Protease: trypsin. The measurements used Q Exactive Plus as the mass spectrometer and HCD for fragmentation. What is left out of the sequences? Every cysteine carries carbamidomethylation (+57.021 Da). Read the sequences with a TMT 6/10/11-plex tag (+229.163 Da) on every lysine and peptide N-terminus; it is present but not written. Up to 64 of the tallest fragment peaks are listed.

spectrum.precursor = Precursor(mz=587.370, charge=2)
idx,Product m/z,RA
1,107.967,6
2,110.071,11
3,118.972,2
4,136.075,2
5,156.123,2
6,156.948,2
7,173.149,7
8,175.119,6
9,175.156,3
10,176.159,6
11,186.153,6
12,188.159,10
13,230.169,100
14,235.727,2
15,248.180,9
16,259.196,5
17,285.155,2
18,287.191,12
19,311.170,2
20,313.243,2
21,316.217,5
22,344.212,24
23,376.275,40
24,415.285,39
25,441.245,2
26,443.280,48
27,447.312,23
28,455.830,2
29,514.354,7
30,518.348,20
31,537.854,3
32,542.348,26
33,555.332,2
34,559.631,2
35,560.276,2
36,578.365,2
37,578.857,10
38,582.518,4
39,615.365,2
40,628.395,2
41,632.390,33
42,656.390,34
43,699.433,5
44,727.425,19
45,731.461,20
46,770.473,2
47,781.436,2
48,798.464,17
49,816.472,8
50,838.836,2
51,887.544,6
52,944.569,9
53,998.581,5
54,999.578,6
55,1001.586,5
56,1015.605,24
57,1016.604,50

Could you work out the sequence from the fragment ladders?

Precursor: m/z 587.370; charge: 2+; neutral mass: 1172.725 Da.

Here is the y series, read from the C-terminus and starting from water plus a proton (19.018):
y1 376.275: +357.257 = K(+229.16)
y2 447.312: +71.037 = A
y3 518.348: +71.036 = A
y4 632.390: +114.042 = N
y5 731.461: +99.071 = V
y ion 887.544: +156.083 = a gap consistent with R, or G + V
Last y ion to MH+: 286.19 = G with the terminal +229.16

b ladder, read from the N-terminal end, beginning with a proton (1.007):
b1 287.191: +286.184 = G with the terminal +229.16
b2 344.212: +57.021 = G
b3 443.280: +99.068 = V
b4 542.348: +99.068 = V
b5 656.390: +114.042 = N
b6 727.425: +71.035 = A
b7 798.464: +71.039 = A
Difference between MH+ less water and the last b ion: 357.26 = K(+229.16)

The peptide in the match is GGVVNAAK, at 1172.728 Da by calculation.

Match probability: 99%
Peak annotations: y1 +K (376.275), y2 +A (447.312), y3 +A (518.348), y4 +N (632.390), y5 +V (731.461), y7 +GV (887.544), b1 +G (287.191), b2 +G (344.212), b3 +V (443.280), b4 +V (542.348), b5 +N (656.390), b6 +A (727.425), b7 +A (798.464), y4-17 (615.365), b7-17 (781.436), a1 (259.196), a2 (316.217), a3 (415.285), a4 (514.354), a5 (628.395), a6 (699.433), a7 (770.473), parent-18^2+ (578.365), parent-17^2+ (578.857), int VNA (285.155), whole tag (230.169)